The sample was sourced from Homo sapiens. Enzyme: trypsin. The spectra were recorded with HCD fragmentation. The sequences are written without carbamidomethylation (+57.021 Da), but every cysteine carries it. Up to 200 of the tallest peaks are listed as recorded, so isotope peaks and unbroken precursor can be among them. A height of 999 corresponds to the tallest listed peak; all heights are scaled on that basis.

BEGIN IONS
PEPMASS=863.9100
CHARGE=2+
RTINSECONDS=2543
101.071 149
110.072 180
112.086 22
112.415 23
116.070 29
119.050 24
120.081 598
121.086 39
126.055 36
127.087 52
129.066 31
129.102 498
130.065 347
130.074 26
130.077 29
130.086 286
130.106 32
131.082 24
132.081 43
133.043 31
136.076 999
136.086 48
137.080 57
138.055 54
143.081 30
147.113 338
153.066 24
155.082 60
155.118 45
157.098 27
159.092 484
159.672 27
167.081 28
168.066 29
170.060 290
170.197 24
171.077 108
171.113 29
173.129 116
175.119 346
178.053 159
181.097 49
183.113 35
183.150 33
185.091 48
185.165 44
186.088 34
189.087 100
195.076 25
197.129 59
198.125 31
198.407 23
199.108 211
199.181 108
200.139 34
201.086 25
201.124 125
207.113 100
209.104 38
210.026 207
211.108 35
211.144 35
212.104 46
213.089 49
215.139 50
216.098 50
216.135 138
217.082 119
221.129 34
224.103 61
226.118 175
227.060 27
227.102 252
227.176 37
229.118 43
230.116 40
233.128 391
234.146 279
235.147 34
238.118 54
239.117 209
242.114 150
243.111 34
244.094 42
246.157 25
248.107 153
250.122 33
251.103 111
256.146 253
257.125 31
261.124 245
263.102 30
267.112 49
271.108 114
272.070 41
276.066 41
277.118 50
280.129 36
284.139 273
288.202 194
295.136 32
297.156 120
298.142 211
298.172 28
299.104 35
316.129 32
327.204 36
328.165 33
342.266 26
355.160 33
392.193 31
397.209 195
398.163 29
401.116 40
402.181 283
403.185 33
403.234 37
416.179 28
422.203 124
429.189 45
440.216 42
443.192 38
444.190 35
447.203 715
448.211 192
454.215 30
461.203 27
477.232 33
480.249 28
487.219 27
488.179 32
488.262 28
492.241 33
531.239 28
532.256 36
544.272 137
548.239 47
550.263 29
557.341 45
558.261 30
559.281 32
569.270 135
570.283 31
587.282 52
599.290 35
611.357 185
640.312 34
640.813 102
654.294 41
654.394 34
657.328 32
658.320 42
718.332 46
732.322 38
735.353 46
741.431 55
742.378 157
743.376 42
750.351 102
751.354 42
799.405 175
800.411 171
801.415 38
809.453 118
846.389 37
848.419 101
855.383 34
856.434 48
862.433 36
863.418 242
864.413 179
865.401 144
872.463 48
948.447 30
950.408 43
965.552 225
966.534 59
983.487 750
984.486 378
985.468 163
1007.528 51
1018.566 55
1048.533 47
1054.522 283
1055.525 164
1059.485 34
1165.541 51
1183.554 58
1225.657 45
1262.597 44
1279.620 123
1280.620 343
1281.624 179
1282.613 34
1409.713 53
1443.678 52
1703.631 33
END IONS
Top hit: WPYPQ(deam)APSGPTFYSK (prob. 99%)
Calculated monoisotopic mass: 1725.8039 Da; Cleavages seen: 10 of 14; Organism: Homo sapiens; Neutral mass: 1725.805 Da; Residues whose order the peaks leave open: W1-P2, P4-Q5, P7-S8, P10-T11
Peak labels: 147.113 is y(1) +K, 234.146 is y(2) +S, 397.209 is y(3) +Y, 544.272 is y(4) +F, 742.378 is y(6) +PT, 799.405 is y(7) +G, 983.487 is y(9) +PS, 492.241 is y(9)^2+, 1054.522 is y(10) +A, 1280.620 is y(12) +PQ(deam), 640.813 is y(12)^2+, 1443.678 is y(13) +Y, 284.139 is b(2) +WP, 447.203 is b(3) +Y, 1183.554 is b(11), 129.102 is y(1)-H2O, 130.086 is y(1)-NH3, 216.135 is y(2)-H2O, 1262.597 is y(12)-H2O, 429.189 is b(3)-H2O, 1165.541 is b(11)-H2O, 256.146 is a(2), 127.087 is internal GP-CO, 155.082 is internal GP, 157.098 is internal PS-CO, 167.081 is internal PS-H2O, 171.113 is internal PT-CO, 181.097 is internal PT-H2O, 185.091 is internal PS, 199.108 is internal PT, 201.086 is internal Q(deam)A, 224.103 is internal PSG-H2O, 227.102 is internal PQ(deam), 233.128 is internal PY-CO, 242.114 is internal PSG, 251.103 is internal YS, 261.124 is internal PY, 298.142 is internal PQ(deam)A, 440.216 is internal PSGPT, 461.203 is internal YPQ(deam)A, 487.219 is internal PYPQ(deam), 558.261 is internal PYPQ(deam)A, 587.282 is internal PSGPTF, 120.081 is immonium F, 136.076 is immonium Y, 159.092 is immonium W, 121.086 is immonium F M+1, 137.080 is immonium Y M+1, 235.147 is y(2) M+1, 743.376 is y(6) M+1, 800.411 is y(7) M+1, 801.415 is y(7) M+2, 984.486 is y(9) M+1, 1055.525 is y(10) M+1, 1281.624 is y(12) M+1